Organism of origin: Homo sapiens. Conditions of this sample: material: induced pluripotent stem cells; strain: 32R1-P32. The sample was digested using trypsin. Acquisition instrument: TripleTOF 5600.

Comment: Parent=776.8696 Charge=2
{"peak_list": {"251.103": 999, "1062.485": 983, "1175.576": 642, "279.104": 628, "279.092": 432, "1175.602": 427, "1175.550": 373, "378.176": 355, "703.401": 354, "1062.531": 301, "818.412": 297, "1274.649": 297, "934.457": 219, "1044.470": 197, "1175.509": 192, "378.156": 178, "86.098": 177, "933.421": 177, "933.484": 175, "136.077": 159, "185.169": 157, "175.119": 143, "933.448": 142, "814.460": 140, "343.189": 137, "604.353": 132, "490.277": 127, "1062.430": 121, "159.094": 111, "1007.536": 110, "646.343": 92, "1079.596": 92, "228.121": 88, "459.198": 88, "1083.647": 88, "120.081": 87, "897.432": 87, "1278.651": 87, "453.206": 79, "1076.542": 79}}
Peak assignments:
175.12 → y1
490.28 → y4
703.40 → y6
818.41 → y7
933.45 → y8
1062.49 → y9
1175.58 → y10
1274.65 → y11
1044.47 → y9-H2O
251.10 → a2
86.10 → imm. L/I
136.08 → imm. Y
First choice: DYVIEDDVNMAIR (prob. 0.99)
Mods: none
Elemental formula: C66H105N17O24S
Precursor mass error: +0.5 ppm
Matched intensity: 46%
Protein match: DNA replication licensing factor MCM2 (MCM2, P49736)
Residues: 784-796
Precursor neutral mass: 1551.725 Da